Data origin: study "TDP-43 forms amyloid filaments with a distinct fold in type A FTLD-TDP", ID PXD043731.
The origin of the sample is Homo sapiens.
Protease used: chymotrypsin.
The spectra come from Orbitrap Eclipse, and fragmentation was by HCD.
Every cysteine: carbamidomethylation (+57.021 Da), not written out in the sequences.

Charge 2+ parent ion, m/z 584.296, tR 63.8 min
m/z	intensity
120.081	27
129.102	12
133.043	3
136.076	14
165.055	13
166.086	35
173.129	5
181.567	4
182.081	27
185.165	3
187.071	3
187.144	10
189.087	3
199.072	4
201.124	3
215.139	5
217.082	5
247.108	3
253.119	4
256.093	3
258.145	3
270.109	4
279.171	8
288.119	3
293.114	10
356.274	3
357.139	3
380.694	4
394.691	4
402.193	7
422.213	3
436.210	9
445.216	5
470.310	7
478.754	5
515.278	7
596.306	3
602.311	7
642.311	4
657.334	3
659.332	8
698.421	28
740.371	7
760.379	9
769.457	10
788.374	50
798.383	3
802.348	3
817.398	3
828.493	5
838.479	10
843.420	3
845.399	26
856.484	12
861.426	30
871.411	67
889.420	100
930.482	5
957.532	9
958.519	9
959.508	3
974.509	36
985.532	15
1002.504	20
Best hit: MNRISGETIF (confidence 0.98)
Modifications: none
Formula: C50H82N14O16S
Share of listed intensity explained: 62%
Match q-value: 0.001
Precursor neutral mass: 1166.577 Da
Residues whose order the peaks leave open: M1-R3
Fragment matches:
ion	m/z
y1 +F	166.09
y2 +I	279.17
b3 +MNR	402.19
b4 +I	515.28
b5 +S	602.31
b6 +G	659.33
b7 +E	788.37
b7++	394.69
b8 +T	889.42
b8++	445.22
b9 +I	1002.50
b6-NH3	642.31
b8-H2O	871.41
b8-H2O++	436.21
a7	760.38
a8	861.43
a9	974.51
int. IS-CO	173.13
int. GE	187.07
int. TI-CO	187.14
int. IS	201.12
int. TI	215.14
int. ISG	258.15
int. GET-H2O	270.11
int. GET	288.12
imm F	120.08